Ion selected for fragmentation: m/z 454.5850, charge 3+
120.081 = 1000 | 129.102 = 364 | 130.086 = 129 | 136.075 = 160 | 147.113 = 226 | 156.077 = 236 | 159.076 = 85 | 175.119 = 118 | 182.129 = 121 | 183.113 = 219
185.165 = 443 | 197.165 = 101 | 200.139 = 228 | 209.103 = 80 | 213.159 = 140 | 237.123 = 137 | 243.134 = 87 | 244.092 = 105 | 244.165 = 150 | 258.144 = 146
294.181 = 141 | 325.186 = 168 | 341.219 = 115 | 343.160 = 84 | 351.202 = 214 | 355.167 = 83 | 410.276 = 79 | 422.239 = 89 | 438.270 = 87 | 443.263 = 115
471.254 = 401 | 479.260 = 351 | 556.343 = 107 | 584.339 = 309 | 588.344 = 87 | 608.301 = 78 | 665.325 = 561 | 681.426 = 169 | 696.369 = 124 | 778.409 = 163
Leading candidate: KENVLIGEGAGFK (confident)
Modified residues: none
Theoretical neutral mass: 1360.7351 Da
Precursor mass error: -1.4 ppm
Explained intensity: 66%
Bonds covered: 10 of 12
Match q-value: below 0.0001
Species: Mus musculus
Observed mass: 1360.733 Da
Cleavage: one end was not made by the enzyme
Order taken from the database: K1-E2, N3-V4
Peak assignments: 120.08 = Imm-F, 129.10 = y1-H2O, 130.09 = y1-NH3, 147.11 = y1, 185.17 = int(VL-CO), 213.16 = int(VL), 244.09 = int(EN), 258.14 = b2, 294.18 = y2, 343.16 = int(ENV), 351.20 = y3, 422.24 = y4, 443.26 = a4, 471.25 = b4, 479.26 = y5, 556.34 = a5, 584.34 = b5, 608.30 = y6, 665.33 = y7, 778.41 = y8

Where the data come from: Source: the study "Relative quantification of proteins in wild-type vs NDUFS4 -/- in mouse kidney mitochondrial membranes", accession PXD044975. organism=Mus musculus. The sample: material: kidney mitochondrial membranes; genotype: wild type; health: healthy; time: age 4-5 weeks. The peptides result from digestion with trypsin. MS instrument: Q Exactive HF | fragmentation: HCD.